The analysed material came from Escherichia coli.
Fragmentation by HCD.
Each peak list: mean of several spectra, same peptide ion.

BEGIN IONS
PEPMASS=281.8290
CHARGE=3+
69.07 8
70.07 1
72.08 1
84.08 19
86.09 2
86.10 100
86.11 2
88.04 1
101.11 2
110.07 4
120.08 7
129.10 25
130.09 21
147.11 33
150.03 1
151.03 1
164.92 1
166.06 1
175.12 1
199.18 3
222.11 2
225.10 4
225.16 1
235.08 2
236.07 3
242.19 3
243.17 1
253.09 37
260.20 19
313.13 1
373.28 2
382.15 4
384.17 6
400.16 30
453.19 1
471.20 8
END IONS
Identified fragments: 147.11 -> y(1) +K, 260.20 -> y(2) +L, 373.28 -> y(3) +I, 253.09 -> b(2) +DH, 400.16 -> b(3) +F, 471.20 -> b(4) +A, 129.10 -> y(1)-H2O, 130.09 -> y(1)-NH3, 242.19 -> y(2)-H2O, 243.17 -> y(2)-NH3, 235.08 -> b(2)-H2O, 382.15 -> b(3)-H2O, 453.19 -> b(4)-H2O, 88.04 -> a(1), 225.10 -> a(2), 84.08 -> immonium K-NH3, 86.10 -> immonium L/I, 101.11 -> immonium K, 110.07 -> immonium H, 120.08 -> immonium F
Peptide: DHFAILK
ID confidence: 0.99
Modified residues: none; Formula: C40H62N10O10; Calculated monoisotopic mass: 842.4650 Da; Explained intensity: 90%; Residues the ladder does not order: D1-H2